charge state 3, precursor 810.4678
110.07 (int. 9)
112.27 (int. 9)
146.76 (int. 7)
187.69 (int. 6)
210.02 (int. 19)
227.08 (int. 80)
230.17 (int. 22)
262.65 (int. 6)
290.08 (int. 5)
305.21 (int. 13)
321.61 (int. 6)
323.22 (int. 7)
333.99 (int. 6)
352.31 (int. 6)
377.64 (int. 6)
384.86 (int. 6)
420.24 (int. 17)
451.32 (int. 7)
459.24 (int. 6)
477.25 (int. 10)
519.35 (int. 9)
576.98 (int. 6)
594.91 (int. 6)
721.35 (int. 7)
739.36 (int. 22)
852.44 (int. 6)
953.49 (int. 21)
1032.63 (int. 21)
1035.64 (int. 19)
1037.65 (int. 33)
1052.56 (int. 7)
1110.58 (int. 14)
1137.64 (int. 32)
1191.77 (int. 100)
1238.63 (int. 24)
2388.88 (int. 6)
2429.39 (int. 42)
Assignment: [+304.2071]-DMTSITVGEPGPGK[+304.2071]K[+304.2071], probability 99%
PTMs: a TMTpro tag on the N-terminus, a TMTpro tag on K14 and a TMTpro tag on K15 | Elemental formula: C88[13C]21H184N20[15N]6O32S | Precursor error: -0.1 ppm | Share of listed intensity explained: 44% | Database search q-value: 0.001 | Neutral mass: 2428.382 Da | Stretches of unproven order: M2-S4, G8-E9, P10-G11, P12-K14
Identified fragments: 305.21 is cleaved tag, 420.24 is b1, 451.32 is y1, 519.35 is y4^2, 721.35 is b4-H2O, 739.36 is b4, 852.44 is b5, 953.49 is b6, 1052.56 is b7, 1191.77 is y6, 1238.63 is b9, 2429.39 is prec

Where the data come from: The protease here was trypsin. Which instrument? Orbitrap Exploris 480. Note that fragments of known charge are reported as if singly charged.